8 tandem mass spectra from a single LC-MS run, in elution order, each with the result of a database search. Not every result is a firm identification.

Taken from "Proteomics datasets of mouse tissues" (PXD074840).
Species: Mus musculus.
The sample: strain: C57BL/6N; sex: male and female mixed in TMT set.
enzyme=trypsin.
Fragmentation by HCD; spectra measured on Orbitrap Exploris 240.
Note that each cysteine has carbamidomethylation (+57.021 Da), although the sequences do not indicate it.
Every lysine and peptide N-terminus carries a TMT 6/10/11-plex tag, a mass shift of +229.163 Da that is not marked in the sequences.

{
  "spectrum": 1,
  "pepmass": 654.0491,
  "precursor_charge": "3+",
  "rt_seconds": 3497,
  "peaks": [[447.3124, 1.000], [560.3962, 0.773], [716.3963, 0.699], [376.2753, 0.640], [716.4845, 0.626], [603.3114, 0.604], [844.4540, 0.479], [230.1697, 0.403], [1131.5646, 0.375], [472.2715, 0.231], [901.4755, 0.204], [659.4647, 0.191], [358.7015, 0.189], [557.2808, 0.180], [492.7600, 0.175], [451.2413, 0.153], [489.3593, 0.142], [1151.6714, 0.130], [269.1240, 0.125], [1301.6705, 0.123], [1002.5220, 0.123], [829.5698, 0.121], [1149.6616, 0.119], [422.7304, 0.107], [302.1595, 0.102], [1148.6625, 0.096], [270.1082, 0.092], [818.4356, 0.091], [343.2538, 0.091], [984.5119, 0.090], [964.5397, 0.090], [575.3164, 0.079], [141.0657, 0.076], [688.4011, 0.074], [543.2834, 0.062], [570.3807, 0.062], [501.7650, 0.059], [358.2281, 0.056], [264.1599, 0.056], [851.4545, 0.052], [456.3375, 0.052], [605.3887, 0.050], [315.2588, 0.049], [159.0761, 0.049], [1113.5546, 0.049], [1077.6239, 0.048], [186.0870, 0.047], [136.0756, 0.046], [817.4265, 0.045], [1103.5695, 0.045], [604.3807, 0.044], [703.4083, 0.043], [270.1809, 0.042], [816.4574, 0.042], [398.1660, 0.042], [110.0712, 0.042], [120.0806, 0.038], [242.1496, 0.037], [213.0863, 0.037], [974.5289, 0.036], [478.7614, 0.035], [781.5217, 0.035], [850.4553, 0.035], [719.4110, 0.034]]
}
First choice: QNMLQGTEIGVLAK [0.99]
Labelled peaks: 376.28 is y_1 | 447.31 is y_2 | 560.40 is y_3 | 659.46 is y_4 | 716.48 is y_5 | 829.57 is y_6 | 358.23 is b_1 | 472.27 is b_2 | 603.31 is b_3 | 716.40 is b_4 | 844.45 is b_5 | 901.48 is b_6 | 1002.52 is b_7 | 1131.56 is b_8 | 1301.67 is b_10 | 984.51 is b_7-H2O | 1113.55 is b_8-H2O | 575.32 is a_3 | 688.40 is a_4 | 816.46 is a_5 | 974.53 is a_7 | 1103.57 is a_8 | 141.07 is int GT-H2O | 159.08 is int GT | 186.09 is int QG | 242.15 is int LQ | 270.18 is int IGV | 230.17 is cleaved tag

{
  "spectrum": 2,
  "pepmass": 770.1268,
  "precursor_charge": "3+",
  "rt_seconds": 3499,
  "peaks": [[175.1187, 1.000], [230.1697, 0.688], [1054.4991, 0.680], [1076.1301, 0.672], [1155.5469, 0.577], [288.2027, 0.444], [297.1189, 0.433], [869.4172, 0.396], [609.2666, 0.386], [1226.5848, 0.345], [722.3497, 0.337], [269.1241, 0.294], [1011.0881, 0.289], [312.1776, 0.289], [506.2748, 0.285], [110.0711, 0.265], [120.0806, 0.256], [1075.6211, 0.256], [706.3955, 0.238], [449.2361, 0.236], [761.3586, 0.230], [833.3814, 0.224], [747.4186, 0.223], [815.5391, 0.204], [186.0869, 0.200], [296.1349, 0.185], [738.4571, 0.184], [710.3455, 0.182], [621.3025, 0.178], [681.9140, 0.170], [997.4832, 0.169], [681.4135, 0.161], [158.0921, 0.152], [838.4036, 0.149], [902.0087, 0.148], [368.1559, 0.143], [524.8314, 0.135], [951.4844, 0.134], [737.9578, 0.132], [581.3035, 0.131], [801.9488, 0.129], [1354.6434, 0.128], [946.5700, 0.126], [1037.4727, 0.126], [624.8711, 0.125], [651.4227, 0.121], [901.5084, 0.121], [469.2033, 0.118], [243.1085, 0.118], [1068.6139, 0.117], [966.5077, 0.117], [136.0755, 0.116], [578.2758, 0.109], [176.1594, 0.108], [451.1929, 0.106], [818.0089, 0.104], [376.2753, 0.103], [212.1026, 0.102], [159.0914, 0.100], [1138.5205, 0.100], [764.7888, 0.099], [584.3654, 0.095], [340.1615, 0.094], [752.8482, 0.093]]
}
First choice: LKDKEVSFWAELR [0.99]
Labelled peaks: 175.12 is y_1 | 288.20 is y_2 | 747.42 is y_10^2 | 815.54 is b_3 | 651.42 is b_5^2 | 818.01 is b_8^2 | 946.57 is b_10^2 | 1011.09 is b_11^2 | 158.09 is y_1-NH3 | 120.08 is F immonium | 159.09 is W immonium | 230.17 is cleaved tag

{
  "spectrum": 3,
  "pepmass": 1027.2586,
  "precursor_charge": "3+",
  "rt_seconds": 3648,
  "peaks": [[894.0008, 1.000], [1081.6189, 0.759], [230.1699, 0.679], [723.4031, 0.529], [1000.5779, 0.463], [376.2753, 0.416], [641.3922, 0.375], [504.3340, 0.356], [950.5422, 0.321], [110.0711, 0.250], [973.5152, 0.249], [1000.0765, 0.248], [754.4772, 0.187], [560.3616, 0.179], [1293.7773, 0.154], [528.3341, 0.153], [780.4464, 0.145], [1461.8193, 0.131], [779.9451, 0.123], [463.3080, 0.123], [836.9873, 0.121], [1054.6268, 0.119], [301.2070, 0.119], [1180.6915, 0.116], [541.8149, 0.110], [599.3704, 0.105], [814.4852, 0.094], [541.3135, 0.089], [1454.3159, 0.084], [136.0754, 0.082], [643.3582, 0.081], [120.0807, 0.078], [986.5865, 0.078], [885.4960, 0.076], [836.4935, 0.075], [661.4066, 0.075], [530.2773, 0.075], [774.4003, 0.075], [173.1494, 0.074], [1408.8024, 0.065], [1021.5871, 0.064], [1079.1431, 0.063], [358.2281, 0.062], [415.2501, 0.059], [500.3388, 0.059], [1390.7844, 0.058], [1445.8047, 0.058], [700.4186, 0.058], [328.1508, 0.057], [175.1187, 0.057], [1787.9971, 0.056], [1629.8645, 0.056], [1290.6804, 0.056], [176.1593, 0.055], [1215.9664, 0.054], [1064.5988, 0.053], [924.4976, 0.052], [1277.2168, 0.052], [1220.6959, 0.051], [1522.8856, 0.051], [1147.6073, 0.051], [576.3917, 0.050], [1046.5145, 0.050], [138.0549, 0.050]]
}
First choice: AGGLATTGDKDILDIVPTEIHQK [0.99]
Labelled peaks: 376.28 is y_1 | 504.33 is y_2 | 641.39 is y_3 | 754.48 is y_4 | 1081.62 is y_7 | 541.31 is y_7^2 | 1180.69 is y_8 | 1293.78 is y_9 | 1408.80 is y_10 | 301.21 is b_1 | 358.23 is b_2 | 415.25 is b_3 | 528.33 is b_4 | 599.37 is b_5 | 700.42 is b_6 | 973.52 is b_9 | 1445.80 is b_11 | 723.40 is b_11^2 | 779.95 is b_12^2 | 836.49 is b_13^2 | 894.00 is b_14^2 | 950.54 is b_15^2 | 1000.08 is b_16^2 | 1064.60 is y_7-NH3 | 1390.78 is y_10-H2O | 500.34 is a_4 | 1021.59 is precursor-NH3^3 | 328.15 is int PTE | 110.07 is H immonium | 230.17 is cleaved tag | 541.81 is y_7^2 iso1 | 780.45 is b_12^2 iso1 | 1000.58 is b_16^2 iso1

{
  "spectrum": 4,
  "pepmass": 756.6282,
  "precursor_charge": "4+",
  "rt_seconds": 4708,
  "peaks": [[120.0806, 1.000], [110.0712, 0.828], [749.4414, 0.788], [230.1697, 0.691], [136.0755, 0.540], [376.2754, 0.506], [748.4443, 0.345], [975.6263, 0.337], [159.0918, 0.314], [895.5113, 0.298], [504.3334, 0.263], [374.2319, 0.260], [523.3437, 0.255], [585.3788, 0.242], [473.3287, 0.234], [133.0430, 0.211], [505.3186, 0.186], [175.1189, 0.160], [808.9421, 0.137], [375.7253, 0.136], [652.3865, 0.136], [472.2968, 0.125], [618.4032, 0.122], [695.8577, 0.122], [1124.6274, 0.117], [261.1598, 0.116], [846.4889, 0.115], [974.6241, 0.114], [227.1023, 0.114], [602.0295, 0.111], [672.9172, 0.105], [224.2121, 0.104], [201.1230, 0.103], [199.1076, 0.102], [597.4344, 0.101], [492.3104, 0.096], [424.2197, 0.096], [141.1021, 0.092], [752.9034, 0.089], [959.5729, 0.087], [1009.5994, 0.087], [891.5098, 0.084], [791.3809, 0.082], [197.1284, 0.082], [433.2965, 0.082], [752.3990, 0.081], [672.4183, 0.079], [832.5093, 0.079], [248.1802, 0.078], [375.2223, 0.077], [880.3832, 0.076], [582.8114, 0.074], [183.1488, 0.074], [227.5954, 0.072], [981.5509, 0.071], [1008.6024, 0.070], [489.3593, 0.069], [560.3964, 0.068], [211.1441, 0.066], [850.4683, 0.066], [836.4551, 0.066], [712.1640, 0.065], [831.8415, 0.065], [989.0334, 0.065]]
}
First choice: DSDMLACHNYWHWALYLIEK [0.90]
Labelled peaks: 376.28 is y_1 | 505.32 is y_2 | 618.40 is y_3 | 791.38 is b_5 | 880.38 is b_12^2 | 110.07 is H immonium | 133.04 is C(cam) immonium | 136.08 is Y immonium | 159.09 is W immonium | 230.17 is cleaved tag

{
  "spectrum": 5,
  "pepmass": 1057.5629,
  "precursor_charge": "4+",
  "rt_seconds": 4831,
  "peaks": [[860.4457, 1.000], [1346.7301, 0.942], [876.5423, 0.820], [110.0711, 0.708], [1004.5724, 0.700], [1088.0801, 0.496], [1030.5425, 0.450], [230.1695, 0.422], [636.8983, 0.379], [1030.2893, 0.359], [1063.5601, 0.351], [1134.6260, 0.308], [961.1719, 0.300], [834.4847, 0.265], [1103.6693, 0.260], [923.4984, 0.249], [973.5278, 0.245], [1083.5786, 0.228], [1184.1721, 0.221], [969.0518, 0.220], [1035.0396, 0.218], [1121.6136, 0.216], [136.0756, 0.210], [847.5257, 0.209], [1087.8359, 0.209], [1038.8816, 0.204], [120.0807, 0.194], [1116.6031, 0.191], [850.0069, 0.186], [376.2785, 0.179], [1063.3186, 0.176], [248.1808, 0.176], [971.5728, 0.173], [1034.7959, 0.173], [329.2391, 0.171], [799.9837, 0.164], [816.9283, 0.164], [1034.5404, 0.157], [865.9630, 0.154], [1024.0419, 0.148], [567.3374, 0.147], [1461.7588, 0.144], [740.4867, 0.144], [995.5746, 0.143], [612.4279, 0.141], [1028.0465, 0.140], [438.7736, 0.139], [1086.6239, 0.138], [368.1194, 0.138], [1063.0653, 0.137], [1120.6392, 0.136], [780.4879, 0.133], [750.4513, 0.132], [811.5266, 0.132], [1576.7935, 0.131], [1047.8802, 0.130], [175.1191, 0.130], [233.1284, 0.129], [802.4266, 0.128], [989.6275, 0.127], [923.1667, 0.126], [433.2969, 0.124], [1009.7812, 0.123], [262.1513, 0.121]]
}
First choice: VAVLQALASTVNRDPTAAPYVFHDDPYLIPTSALESR [0.90]
Labelled peaks: 175.12 is y_1 | 262.15 is y_2 | 860.45 is y_8 | 973.53 is y_9 | 1086.62 is y_10 | 1346.73 is y_12 | 1461.76 is y_13 | 1576.79 is y_14 | 329.24 is b_1 | 612.43 is b_4 | 740.49 is b_5 | 811.53 is b_6 | 834.48 is b_14^2 | 969.05 is b_17^2 | 1004.57 is b_18^2 | 1134.63 is b_20^2 | 1184.17 is b_21^2 | 961.17 is b_25^3 | 1047.88 is b_27^3 | 995.57 is b_18-H2O^2 | 368.12 is int HDD | 110.07 is H immonium | 120.08 is F immonium | 136.08 is Y immonium | 230.17 is cleaved tag

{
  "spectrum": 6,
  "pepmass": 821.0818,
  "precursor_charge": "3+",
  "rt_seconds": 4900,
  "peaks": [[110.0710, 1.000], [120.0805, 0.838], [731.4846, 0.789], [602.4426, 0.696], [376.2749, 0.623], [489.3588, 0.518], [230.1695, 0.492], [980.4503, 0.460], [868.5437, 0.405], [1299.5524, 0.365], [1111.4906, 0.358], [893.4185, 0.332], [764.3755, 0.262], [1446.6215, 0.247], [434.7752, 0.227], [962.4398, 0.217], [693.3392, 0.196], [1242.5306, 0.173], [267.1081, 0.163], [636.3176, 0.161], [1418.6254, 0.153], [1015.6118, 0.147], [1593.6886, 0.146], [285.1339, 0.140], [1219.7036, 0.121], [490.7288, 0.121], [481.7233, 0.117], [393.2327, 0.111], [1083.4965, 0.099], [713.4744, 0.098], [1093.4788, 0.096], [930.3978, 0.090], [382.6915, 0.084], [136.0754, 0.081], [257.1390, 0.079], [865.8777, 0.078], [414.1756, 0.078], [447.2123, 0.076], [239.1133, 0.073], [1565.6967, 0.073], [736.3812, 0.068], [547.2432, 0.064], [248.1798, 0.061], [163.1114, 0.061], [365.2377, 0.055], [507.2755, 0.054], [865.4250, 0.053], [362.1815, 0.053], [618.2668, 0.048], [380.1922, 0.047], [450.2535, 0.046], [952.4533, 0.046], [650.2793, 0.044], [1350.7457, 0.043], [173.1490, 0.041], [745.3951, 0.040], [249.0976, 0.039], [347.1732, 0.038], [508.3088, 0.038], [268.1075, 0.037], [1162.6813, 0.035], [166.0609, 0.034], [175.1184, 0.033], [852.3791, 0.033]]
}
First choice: YGGEGAESMMGFFHELLK [0.99]
Labelled peaks: 376.27 is y_1 | 489.36 is y_2 | 602.44 is y_3 | 731.48 is y_4 | 868.54 is y_5 | 434.78 is y_5^2 | 1015.61 is y_6 | 508.31 is y_6^2 | 1162.68 is y_7 | 1219.70 is y_8 | 1350.75 is y_9 | 393.23 is b_1 | 450.25 is b_2 | 507.28 is b_3 | 636.32 is b_4 | 693.34 is b_5 | 764.38 is b_6 | 893.42 is b_7 | 980.45 is b_8 | 1111.49 is b_9 | 1242.53 is b_10 | 1299.55 is b_11 | 1446.62 is b_12 | 1593.69 is b_13 | 865.88 is b_14^2 | 930.40 is b_15^2 | 713.47 is y_4-H2O | 962.44 is b_8-H2O | 1093.48 is b_9-H2O | 365.24 is a_1 | 736.38 is a_6 | 865.43 is a_7 | 952.45 is a_8 | 1083.50 is a_9 | 1418.63 is a_12 | 1565.70 is a_13 | 239.11 is int HE-CO | 249.10 is int HE-H2O | 257.14 is int FH-CO | 267.11 is int HE | 285.13 is int FH | 362.18 is int HEL-H2O | 380.19 is int HEL | 414.18 is int FHE | 110.07 is H immonium | 120.08 is F immonium | 136.08 is Y immonium | 230.17 is cleaved tag

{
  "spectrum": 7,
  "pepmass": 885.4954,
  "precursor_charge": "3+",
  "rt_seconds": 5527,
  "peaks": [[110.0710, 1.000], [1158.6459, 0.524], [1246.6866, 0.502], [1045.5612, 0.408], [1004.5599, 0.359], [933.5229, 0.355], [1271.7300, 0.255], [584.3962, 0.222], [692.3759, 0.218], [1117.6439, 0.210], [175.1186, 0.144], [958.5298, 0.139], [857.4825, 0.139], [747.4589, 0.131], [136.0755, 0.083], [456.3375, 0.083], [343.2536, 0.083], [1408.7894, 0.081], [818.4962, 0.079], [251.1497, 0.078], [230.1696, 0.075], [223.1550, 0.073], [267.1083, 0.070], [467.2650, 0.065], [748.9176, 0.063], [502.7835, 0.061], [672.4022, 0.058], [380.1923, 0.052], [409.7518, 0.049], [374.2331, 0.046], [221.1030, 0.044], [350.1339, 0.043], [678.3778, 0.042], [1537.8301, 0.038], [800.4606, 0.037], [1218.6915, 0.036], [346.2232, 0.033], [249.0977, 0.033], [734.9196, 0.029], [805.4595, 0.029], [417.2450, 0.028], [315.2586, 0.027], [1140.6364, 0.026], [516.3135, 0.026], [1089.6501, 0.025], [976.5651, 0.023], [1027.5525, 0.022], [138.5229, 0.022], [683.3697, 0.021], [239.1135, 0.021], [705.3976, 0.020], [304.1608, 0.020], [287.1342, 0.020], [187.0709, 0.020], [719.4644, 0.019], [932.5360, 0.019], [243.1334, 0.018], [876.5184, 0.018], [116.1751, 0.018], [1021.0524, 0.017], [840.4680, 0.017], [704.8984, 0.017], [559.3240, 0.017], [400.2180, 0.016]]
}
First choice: LLQYADALEHLLSTGQGVVLER [0.99]
Labelled peaks: 175.12 is y_1 | 304.16 is y_2 | 417.25 is y_3 | 516.31 is y_4 | 672.40 is y_6 | 800.46 is y_7 | 857.48 is y_8 | 958.53 is y_9 | 1045.56 is y_10 | 1158.65 is y_11 | 1271.73 is y_12 | 1408.79 is y_13 | 704.90 is y_13^2 | 1537.83 is y_14 | 343.25 is b_1 | 456.34 is b_2 | 584.40 is b_3 | 747.46 is b_4 | 818.50 is b_5 | 933.52 is b_6 | 1004.56 is b_7 | 1117.64 is b_8 | 1246.69 is b_9 | 692.38 is b_10^2 | 748.92 is b_11^2 | 805.46 is b_12^2 | 287.13 is y_2-NH3 | 400.22 is y_3-NH3 | 1027.55 is y_10-H2O | 1140.64 is y_11-H2O | 683.37 is b_10-H2O^2 | 315.26 is a_1 | 719.46 is a_4 | 976.57 is a_7 | 1089.65 is a_8 | 1218.69 is a_9 | 187.07 is int AD | 223.16 is int HL-CO | 239.11 is int EH-CO | 243.13 is int LE | 249.10 is int EH-H2O | 251.15 is int HL | 267.11 is int EH | 350.13 is int YAD | 380.19 is int LEH | 110.07 is H immonium | 136.08 is Y immonium | 230.17 is cleaved tag | 705.40 is y_13^2 iso1

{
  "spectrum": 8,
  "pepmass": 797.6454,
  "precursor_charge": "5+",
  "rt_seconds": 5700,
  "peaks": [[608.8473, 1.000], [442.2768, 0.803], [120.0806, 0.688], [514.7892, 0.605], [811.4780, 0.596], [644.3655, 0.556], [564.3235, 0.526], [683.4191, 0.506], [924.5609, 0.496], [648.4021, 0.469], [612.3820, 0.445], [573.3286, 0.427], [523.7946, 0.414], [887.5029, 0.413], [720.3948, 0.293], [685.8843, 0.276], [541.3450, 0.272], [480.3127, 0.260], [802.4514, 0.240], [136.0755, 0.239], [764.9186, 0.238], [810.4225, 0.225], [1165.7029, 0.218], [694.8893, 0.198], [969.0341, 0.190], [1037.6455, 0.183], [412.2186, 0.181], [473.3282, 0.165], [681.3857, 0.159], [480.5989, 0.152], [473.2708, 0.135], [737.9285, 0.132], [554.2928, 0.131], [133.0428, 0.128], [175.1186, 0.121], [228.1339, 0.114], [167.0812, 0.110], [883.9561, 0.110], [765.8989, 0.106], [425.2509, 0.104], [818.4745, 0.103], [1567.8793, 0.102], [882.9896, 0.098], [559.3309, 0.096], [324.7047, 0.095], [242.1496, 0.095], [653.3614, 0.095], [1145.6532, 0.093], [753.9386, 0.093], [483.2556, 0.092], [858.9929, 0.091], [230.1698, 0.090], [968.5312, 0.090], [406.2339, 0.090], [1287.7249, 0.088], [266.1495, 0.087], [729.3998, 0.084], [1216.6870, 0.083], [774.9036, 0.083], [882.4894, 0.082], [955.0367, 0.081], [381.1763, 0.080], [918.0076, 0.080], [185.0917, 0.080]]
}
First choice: NGSTLKETAIELGYLTAEQFDEWVKPK [0.60]
Labelled peaks: 473.33 is y_2 | 753.94 is y_8^2 | 882.49 is y_10^2 | 918.01 is y_11^2 | 120.08 is F immonium | 136.08 is Y immonium | 230.17 is cleaved tag | 882.99 is y_10^2 iso1
Probably co-isolated: LHPAPEATVAATCAFPSVQAAVDSTVQILQAAVPVAR/5 at m/z 798.03, with 175.12 is y_1 | 442.28 is y_4 | 480.31 is b_2 | 541.35 is y_5 | 612.38 is y_6 | 648.40 is b_4 | 683.42 is y_7 | 811.48 is y_8 | 924.56 is y_9 | 1037.65 is y_10 | 1145.65 is b_9 | 1165.70 is y_11 | 1216.69 is b_10 | 1287.72 is b_11 | 1567.88 is y_15